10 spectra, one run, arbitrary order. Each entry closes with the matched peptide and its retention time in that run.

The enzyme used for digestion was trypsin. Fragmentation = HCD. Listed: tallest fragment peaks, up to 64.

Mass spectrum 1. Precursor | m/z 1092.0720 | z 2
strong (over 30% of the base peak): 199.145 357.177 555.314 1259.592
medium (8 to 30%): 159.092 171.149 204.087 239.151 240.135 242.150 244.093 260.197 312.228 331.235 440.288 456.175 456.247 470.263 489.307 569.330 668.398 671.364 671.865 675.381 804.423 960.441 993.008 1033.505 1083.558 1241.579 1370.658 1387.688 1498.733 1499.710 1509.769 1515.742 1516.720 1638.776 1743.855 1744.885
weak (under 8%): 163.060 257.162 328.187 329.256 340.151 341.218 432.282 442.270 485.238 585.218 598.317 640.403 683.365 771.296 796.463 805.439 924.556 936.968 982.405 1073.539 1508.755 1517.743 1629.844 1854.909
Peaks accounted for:
* 159.092 = immonium W
* 171.149 = a2
* 199.145 = b2
* 242.150 = int(LQ)
* 244.093 = int(QD)
* 257.162 = int(QK)
* 260.197 = y2
* 312.228 = b3
* 331.235 = y3
* 341.218 = int(VLQ)
* 357.177 = int(LQD)
* 432.282 = y4
* 440.288 = b4
* 456.175 = int(PEND)
* 456.247 = int(VLQD)
* 470.263 = int(LQDI)
* 485.238 = int(QDIQ)
* 489.307 = y5
* 555.314 = b5
* 585.218 = int(PENDE)
* 640.403 = a6
* 668.398 = b6
* 675.381 = y6
* 771.296 = int(PENDEW)
* 796.463 = b7
* 804.423 = y7
* 924.556 = b8
* 993.008 = y17²⁺
* 1033.505 = y9
* 1083.558 = p-NH3²⁺
* 1241.579 = y11-H2O
* 1259.592 = y11
* 1370.658 = y12-NH3
* 1387.688 = y12
* 1498.733 = y13-NH3
* 1508.755 = b13
* 1509.769 = b13 M+1
* 1515.742 = y13
* 1743.855 = y15
* 1854.909 = y16-NH3
Peptide call: VVLQDIQKPENDEWGTALK
ID confidence: firm, 99%
Alternative assignments: none found
RT (min): 48.4

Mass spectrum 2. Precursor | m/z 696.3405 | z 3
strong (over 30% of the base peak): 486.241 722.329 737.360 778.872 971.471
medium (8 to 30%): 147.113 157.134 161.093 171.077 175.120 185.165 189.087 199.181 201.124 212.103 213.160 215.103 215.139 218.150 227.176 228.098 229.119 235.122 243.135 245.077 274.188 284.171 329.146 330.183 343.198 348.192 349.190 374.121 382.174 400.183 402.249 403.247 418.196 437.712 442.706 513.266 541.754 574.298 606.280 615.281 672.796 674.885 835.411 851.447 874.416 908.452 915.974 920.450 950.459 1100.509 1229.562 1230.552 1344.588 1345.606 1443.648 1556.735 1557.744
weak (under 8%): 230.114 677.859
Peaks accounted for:
* 161.093 = a2
* 171.077 = b2-H2O
* 175.120 = y1
* 185.165 = int(IV-CO)
* 189.087 = b2
* 199.181 = int(II-CO)
* 201.124 = int(DI-CO)
* 212.103 = int(GTA-H2O)
* 213.160 = int(IV)
* 215.103 = int(VD)
* 227.176 = int(II)
* 228.098 = b3-H2O
* 229.119 = int(DI)
* 230.114 = int(GTA)
* 235.122 = int(PH)
* 245.077 = int(DE)
* 329.146 = b4-H2O
* 343.198 = int(GTAI)
* 374.121 = int(DEE)
* 400.183 = b5-H2O
* 402.249 = y3
* 418.196 = b5
* 437.712 = y7²⁺
* 486.241 = y8²⁺
* 513.266 = b6-H2O
* 541.754 = y9-H2O²⁺
* 574.298 = y5
* 606.280 = y10-H2O²⁺
* 615.281 = y10²⁺
* 672.796 = y11²⁺
* 722.329 = y12²⁺
* 737.360 = y6
* 778.872 = y13²⁺
* 835.411 = y14²⁺
* 874.416 = y7
* 971.471 = y8
* 1100.509 = y9
* 1229.562 = y10
* 1344.588 = y11
* 1443.648 = y12
* 1556.735 = y13
* 1557.744 = y13 M+1
Peptide call: STGTAIIVDEEPHYGDINR
ID confidence: firm, 99%
Alternative assignments: none found
RT (min): 41.0

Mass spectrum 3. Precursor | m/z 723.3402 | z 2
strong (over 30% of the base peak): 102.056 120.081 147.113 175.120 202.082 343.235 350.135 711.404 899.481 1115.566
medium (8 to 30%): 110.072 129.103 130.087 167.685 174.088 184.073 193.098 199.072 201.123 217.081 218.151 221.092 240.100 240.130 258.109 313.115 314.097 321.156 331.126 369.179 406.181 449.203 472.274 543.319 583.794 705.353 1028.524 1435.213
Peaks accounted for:
* 102.056 = immonium E
* 129.103 = y1-H2O
* 130.087 = y1-NH3
* 147.113 = y1
* 174.088 = a2
* 184.073 = b2-H2O
* 199.072 = int(SE-H2O)
* 202.082 = b2
* 217.081 = int(SE)
* 313.115 = b3-H2O
* 314.097 = b3-NH3
* 331.126 = b3
* 343.235 = y3
* 369.179 = int(PAAE)
* 472.274 = y4
* 543.319 = y5
* 711.404 = y7
* 899.481 = y9
* 1028.524 = y10
* 1115.566 = y11
Peptide call: NSESESTPAAEPVK
ID confidence: firm, 99%
Alternative assignments: none found
RT (min): 12.8

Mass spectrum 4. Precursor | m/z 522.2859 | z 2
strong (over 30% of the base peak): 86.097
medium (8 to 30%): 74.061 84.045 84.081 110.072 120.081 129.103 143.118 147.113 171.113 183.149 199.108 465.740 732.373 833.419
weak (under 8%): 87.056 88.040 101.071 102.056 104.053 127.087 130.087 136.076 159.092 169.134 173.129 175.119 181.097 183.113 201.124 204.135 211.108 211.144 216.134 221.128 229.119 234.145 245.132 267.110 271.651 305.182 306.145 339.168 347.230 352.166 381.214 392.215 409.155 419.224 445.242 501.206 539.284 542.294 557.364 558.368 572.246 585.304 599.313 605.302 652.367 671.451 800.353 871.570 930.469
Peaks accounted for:
* 74.061 = immonium T
* 84.081 = immonium K-NH3
* 86.097 = immonium L/I
* 120.081 = immonium F
* 129.103 = y1-H2O
* 130.087 = y1-NH3
* 147.113 = y1
* 171.113 = int(PT-CO)
* 181.097 = int(PT-H2O)
* 183.149 = a2
* 199.108 = int(PT)
* 211.144 = b2
* 216.134 = y2-H2O
* 234.145 = y2
* 306.145 = int(TFG)
* 352.166 = int(FGF)
* 381.214 = y3
* 465.740 = y8²⁺
* 585.304 = y5
* 732.373 = y6
* 833.419 = y7
* 930.469 = y8
Peptide call: LPTFGFFSK
ID confidence: firm, 99%
Alternative assignments: none found
RT (min): 62.2

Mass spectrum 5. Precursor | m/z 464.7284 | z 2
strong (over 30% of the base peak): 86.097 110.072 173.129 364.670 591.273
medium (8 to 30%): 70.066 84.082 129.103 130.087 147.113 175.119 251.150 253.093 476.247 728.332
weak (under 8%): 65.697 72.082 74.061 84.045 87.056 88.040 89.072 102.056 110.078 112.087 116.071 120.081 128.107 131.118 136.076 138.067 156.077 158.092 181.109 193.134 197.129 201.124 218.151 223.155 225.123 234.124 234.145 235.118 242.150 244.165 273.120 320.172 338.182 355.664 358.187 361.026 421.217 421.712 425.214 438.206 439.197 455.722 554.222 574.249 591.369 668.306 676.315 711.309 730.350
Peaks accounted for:
* 72.082 = immonium V
* 86.097 = immonium L/I
* 88.040 = immonium D
* 110.072 = immonium H
* 112.087 = immonium R-NH3
* 158.092 = y1-NH3
* 173.129 = a2
* 175.119 = y1
* 201.124 = b2
* 223.155 = int(LH-CO)
* 251.150 = int(LH)
* 253.093 = int(HD)
* 273.120 = y2-NH3
* 320.172 = b3-H2O
* 338.182 = b3
* 355.664 = y6-H2O²⁺
* 364.670 = y6²⁺
* 421.217 = y7²⁺
* 439.197 = int(HDSV)
* 455.722 = p-H2O²⁺
* 476.247 = y4
* 574.249 = y5-NH3
* 591.273 = y5
* 711.309 = y6-NH3
* 728.332 = y6
Peptide call: SLHDSVDR
ID confidence: firm, 99%
Alternative assignments: none found
RT (min): 8.6

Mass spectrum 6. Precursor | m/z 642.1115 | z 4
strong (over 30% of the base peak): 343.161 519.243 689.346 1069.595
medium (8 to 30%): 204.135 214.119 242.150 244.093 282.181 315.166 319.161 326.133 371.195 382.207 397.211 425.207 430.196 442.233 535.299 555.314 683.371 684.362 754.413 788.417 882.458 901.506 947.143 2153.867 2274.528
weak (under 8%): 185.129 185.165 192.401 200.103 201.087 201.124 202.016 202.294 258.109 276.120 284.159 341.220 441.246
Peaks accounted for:
* 185.129 = int(AI)
* 200.103 = int(AQ)
* 201.087 = int(AE)
* 201.124 = int(LS)
* 204.135 = y2
* 214.119 = b2
* 242.150 = int(QL)
* 244.093 = int(NE)
* 258.109 = int(STS-H2O)
* 276.120 = int(STS)
* 282.181 = int(LPA)
* 315.166 = a3
* 319.161 = y3
* 326.133 = b3-NH3
* 341.220 = int(VIGA)
* 343.161 = b3
* 371.195 = int(GLAE)
* 425.207 = b4-NH3
* 430.196 = y4-H2O
* 442.233 = b4
* 519.243 = y5
* 535.299 = y11²⁺
* 555.314 = b5
* 683.371 = b7
* 689.346 = y7
* 754.413 = b8
* 788.417 = y8
* 882.458 = b9
* 901.506 = y9
* 1069.595 = y11
Peptide call: VNEVIGAAQLSTSLLPAIVGLAEDGK
ID confidence: firm, 99%
Alternative assignments: none found
RT (min): 95.5

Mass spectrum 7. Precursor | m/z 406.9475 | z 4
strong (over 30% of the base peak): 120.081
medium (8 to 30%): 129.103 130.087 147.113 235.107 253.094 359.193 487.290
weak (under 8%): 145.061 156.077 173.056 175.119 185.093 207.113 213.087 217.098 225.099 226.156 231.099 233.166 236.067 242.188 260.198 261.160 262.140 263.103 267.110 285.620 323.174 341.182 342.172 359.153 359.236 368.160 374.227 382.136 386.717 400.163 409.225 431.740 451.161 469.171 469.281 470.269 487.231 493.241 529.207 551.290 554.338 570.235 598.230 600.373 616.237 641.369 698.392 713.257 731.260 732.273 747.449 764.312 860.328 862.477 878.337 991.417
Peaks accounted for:
* 120.081 = immonium F
* 129.103 = y1-H2O
* 130.087 = y1-NH3
* 147.113 = y1
* 185.093 = int(PD-CO)
* 213.087 = int(PD)
* 225.099 = int(DH-CO)
* 226.156 = int(KP)
* 233.166 = int(FL-CO)
* 235.107 = a2
* 242.188 = int(LK)
* 253.094 = int(DH)
* 261.160 = int(FL)
* 262.140 = y2
* 263.103 = b2
* 267.110 = int(HE)
* 341.182 = y3-H2O
* 342.172 = y3-NH3
* 359.193 = y3
* 374.227 = y6²⁺
* 382.136 = int(DHE)
* 400.163 = b3
* 431.740 = y7²⁺
* 469.171 = int(DHES)
* 469.281 = y4-H2O
* 470.269 = y4-NH3
* 487.290 = y4
* 493.241 = y12³⁺
* 529.207 = b4
* 598.230 = b5-H2O
* 600.373 = y5
* 616.237 = b5
* 747.449 = y6
* 860.328 = b7-H2O
* 862.477 = y7
* 878.337 = b7
Peptide call: FDHESFDFLKPDK
ID confidence: firm, 99%
Alternative assignments: none found
RT (min): 46.3

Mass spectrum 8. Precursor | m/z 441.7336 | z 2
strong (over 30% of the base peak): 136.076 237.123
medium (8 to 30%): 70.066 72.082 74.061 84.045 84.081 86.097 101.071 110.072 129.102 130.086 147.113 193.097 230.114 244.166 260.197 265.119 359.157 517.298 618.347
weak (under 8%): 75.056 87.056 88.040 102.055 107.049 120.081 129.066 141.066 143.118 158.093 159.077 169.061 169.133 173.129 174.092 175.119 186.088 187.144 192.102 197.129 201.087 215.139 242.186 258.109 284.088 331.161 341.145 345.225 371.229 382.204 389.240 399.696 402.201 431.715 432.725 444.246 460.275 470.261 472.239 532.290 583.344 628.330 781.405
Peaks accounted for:
* 74.061 = a1
* 84.045 = immonium E-H2O
* 84.081 = immonium K-NH3
* 86.097 = immonium L/I
* 101.071 = int(GA-CO)
* 102.055 = immonium E
* 129.066 = int(GA)
* 129.102 = y1-H2O
* 130.086 = y1-NH3
* 136.076 = immonium Y
* 141.066 = int(TG-H2O)
* 147.113 = y1
* 159.077 = int(TG)
* 201.087 = int(AE)
* 230.114 = int(TGA)
* 237.123 = a2
* 242.186 = y2-H2O
* 258.109 = int(GAE)
* 260.197 = y2
* 265.119 = b2
* 359.157 = int(TGAE)
* 371.229 = y3-H2O
* 382.204 = y7-H2O²⁺
* 389.240 = y3
* 432.725 = p-H2O²⁺
* 460.275 = y4
* 517.298 = y5
* 618.347 = y6
* 781.405 = y7
Peptide call: TYTGAELK
ID confidence: firm, 99%
Alternative assignments: none found
RT (min): 14.3

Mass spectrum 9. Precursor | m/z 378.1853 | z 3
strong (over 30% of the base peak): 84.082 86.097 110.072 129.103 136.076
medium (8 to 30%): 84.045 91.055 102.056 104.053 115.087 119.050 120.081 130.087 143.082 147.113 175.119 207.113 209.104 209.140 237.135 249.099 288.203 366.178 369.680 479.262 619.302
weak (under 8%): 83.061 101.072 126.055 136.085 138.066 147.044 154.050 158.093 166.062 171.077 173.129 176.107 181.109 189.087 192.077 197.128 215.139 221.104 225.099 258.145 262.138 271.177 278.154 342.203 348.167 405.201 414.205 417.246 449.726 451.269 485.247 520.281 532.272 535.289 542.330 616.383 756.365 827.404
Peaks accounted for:
* 84.045 = immonium E-H2O
* 86.097 = immonium L/I
* 102.056 = immonium E
* 110.072 = immonium H
* 115.087 = int(AA-CO)
* 136.076 = immonium Y
* 143.082 = int(AA)
* 158.093 = y1-NH3
* 175.119 = y1
* 181.109 = int(AH-CO)
* 207.113 = a2
* 209.104 = int(AH)
* 225.099 = int(HS)
* 271.177 = y2-NH3
* 278.154 = a3
* 288.203 = y2
* 369.680 = y6-H2O²⁺
* 405.201 = y7-H2O²⁺
* 414.205 = y7²⁺
* 417.246 = y3
* 449.726 = y8²⁺
* 485.247 = y9²⁺
* 532.272 = y4
* 619.302 = y5
* 756.365 = y6
* 827.404 = y7
Peptide call: YAAAHSDEIR
ID confidence: firm, 99%
Alternative assignments: none found
RT (min): 10.7

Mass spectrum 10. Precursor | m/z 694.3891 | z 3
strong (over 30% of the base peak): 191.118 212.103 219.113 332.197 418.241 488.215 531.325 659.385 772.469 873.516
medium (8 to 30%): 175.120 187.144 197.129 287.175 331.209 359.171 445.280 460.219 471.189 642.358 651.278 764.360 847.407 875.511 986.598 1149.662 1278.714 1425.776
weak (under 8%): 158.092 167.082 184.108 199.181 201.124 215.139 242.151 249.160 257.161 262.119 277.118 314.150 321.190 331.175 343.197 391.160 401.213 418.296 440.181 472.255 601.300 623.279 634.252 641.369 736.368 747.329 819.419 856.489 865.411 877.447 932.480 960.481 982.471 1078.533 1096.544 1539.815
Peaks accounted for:
* 158.092 = y1-NH3
* 175.120 = y1
* 184.108 = int(PN-CO)
* 187.144 = int(IT-CO)
* 191.118 = a2
* 197.129 = int(IT-H2O)
* 201.124 = int(LS)
* 212.103 = int(PN)
* 215.139 = int(IT)
* 219.113 = b2
* 242.151 = int(LQ)
* 257.161 = y2-NH3
* 262.119 = int(NF)
* 277.118 = int(FE)
* 321.190 = y6-H2O²⁺
* 331.209 = y3
* 332.197 = b3
* 343.197 = int(TLQ)
* 359.171 = int(PNF)
* 391.160 = int(NFE)
* 401.213 = y4-NH3
* 418.241 = y4
* 440.181 = int(FEY)
* 445.280 = b4
* 472.255 = int(LPNF)
* 488.215 = int(PNFE)
* 531.325 = y5
* 641.369 = y6-H2O
* 642.358 = y6-NH3
* 651.278 = int(PNFEY)
* 659.385 = y6
* 764.360 = int(PNFEYI)
* 772.469 = y7
* 856.489 = y8-NH3
* 873.516 = y8
* 932.480 = b8
* 986.598 = y9
* 1078.533 = b9-NH3
* 1149.662 = y10
* 1278.714 = y11
* 1425.776 = y12
* 1539.815 = y13
Peptide call: AFLLPNFEYITLQLSGVR
ID confidence: firm, 99%
Alternative assignments: none found
RT (min): 95.3